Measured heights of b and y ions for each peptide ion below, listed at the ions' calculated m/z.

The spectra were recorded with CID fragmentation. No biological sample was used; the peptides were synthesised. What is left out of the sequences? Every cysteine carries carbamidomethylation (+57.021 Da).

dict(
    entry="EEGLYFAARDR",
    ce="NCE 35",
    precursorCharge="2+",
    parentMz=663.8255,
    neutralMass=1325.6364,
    msms=[(259.092, 22, "b2"), (290.146, 50, "y2"), (294.664, 3, "y5^2+"), (316.114, 50, "b3"), (368.198, 19, "y6^2+"), (429.198, 69, "b4"), (446.247, 17, "y3"), (449.730, 77, "y7^2+"), (506.272, 59, "y8^2+"), (517.284, 47, "y4"), (519.256, 12, "b9^2+"), (534.783, 1000, "y9^2+"), (576.770, 2, "b10^2+"), (588.321, 39, "y5"), (592.261, 17, "b5"), (599.304, 955, "y10^2+"), (735.390, 74, "y6"), (739.330, 17, "b6"), (810.367, 12, "b7"), (881.404, 350, "b8"), (898.453, 34, "y7"), (1011.537, 5, "y8"), (1037.505, 59, "b9"), (1068.558, 15, "y9"), (1152.532, 801, "b10"), (1197.601, 2, "y10")]
)

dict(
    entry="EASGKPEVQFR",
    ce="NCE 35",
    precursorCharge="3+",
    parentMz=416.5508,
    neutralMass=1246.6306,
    msms=[(161.597, 4, "y2^2+"), (175.119, 87, "y1"), (201.087, 367, "b2"), (225.627, 185, "y3^2+"), (237.121, 7, "b5^2+"), (275.161, 182, "y4^2+"), (285.648, 14, "b6^2+"), (288.119, 59, "b3"), (322.187, 357, "y2"), (345.140, 20, "b4"), (350.169, 1000, "b7^2+"), (388.208, 228, "y6^2+"), (450.246, 735, "y3"), (452.256, 296, "y7^2+"), (463.733, 4, "b9^2+"), (473.235, 24, "b5"), (480.767, 295, "y8^2+"), (524.283, 455, "y9^2+"), (537.267, 18, "b10^2+"), (549.314, 104, "y4"), (559.801, 30, "y10^2+"), (678.357, 8, "y5"), (699.331, 1, "b7"), (775.410, 10, "y6"), (798.399, 1, "b8")]
)

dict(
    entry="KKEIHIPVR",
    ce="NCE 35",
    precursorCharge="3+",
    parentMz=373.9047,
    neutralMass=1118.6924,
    msms=[(129.102, 220, "b2^2+"), (175.119, 1000, "y1"), (186.124, 159, "y3^2+"), (242.666, 170, "y4^2+"), (250.166, 15, "b4^2+"), (257.197, 42, "b2"), (274.187, 82, "y2"), (311.195, 294, "y5^2+"), (318.695, 316, "b5^2+"), (367.737, 339, "y6^2+"), (371.240, 54, "y3"), (375.237, 19, "b6^2+"), (386.240, 129, "b3"), (423.763, 85, "b7^2+"), (432.259, 133, "y7^2+"), (473.298, 90, "b8^2+"), (484.324, 486, "y4"), (496.306, 623, "y8^2+"), (499.324, 28, "b4"), (621.383, 251, "y5"), (636.383, 133, "b5"), (734.467, 15, "y6"), (749.467, 31, "b6"), (863.510, 7, "y7")]
)

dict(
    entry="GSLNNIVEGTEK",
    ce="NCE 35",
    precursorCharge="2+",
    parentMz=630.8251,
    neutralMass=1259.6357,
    msms=[(258.145, 28, "b3"), (276.155, 38, "y2"), (331.671, 1, "y6^2+"), (372.188, 39, "b4"), (377.203, 48, "y3"), (388.213, 1, "y7^2+"), (434.225, 339, "y4"), (445.235, 2, "y8^2+"), (486.231, 47, "b5"), (502.256, 32, "y9^2+"), (558.798, 238, "y10^2+"), (563.267, 450, "y5"), (599.315, 186, "b6"), (602.314, 25, "y11^2+"), (662.336, 1000, "y6"), (698.383, 84, "b7"), (775.420, 259, "y7"), (827.426, 92, "b8"), (884.447, 20, "b9"), (889.463, 233, "y8"), (985.495, 34, "b10"), (1003.505, 240, "y9"), (1114.537, 27, "b11"), (1116.589, 15, "y10")]
)

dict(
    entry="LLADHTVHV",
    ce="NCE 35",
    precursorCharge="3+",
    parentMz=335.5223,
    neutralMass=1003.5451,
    msms=[(118.086, 4, "y1"), (128.076, 1, "y2^2+"), (227.175, 135, "b2"), (228.134, 18, "y4^2+"), (255.145, 4, "y2"), (275.653, 11, "b5^2+"), (296.664, 38, "y5^2+"), (298.213, 3, "b3"), (326.177, 3, "b6^2+"), (354.177, 17, "y6^2+"), (354.214, 17, "y3"), (389.696, 1000, "y7^2+"), (413.239, 2, "b4"), (444.240, 39, "b8^2+"), (446.238, 267, "y8^2+"), (455.261, 12, "y4"), (550.298, 1, "b5"), (592.320, 3, "y5"), (651.346, 1, "b6"), (707.347, 1, "y6"), (750.414, 1, "b7"), (778.384, 1, "y7")]
)

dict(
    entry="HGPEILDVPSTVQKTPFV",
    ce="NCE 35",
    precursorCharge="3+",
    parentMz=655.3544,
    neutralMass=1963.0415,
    msms=[(195.088, 1, "b2"), (211.095, 3, "b4^2+"), (265.155, 12, "y2"), (296.179, 2, "y5^2+"), (324.179, 7, "b6^2+"), (360.208, 14, "y6^2+"), (362.207, 209, "y3"), (381.693, 12, "b7^2+"), (409.742, 13, "y7^2+"), (421.183, 4, "b4"), (431.227, 45, "b8^2+"), (460.266, 5, "y8^2+"), (463.255, 35, "y4"), (479.753, 28, "b9^2+"), (523.269, 14, "b10^2+"), (534.267, 59, "b5"), (552.308, 277, "y10^2+"), (573.793, 26, "b11^2+"), (591.350, 85, "y5"), (623.327, 53, "b12^2+"), (647.351, 16, "b6"), (659.356, 1, "y12^2+"), (687.357, 51, "b13^2+"), (719.409, 187, "y6"), (751.404, 84, "b14^2+"), (762.378, 69, "b7"), (772.440, 1, "y14^2+"), (801.928, 1000, "b15^2+"), (818.477, 32, "y7"), (836.961, 8, "y15^2+"), (850.454, 10, "b16^2+"), (861.446, 217, "b8"), (919.525, 4, "y8"), (923.989, 184, "b17^2+"), (958.499, 5, "b9"), (1006.557, 11, "y9"), (1045.531, 12, "b10"), (1103.609, 34, "y10"), (1146.579, 9, "b11"), (1202.678, 1, "y11"), (1245.647, 12, "b12"), (1317.705, 1, "y12"), (1373.706, 4, "b13"), (1543.873, 1, "y14")]
)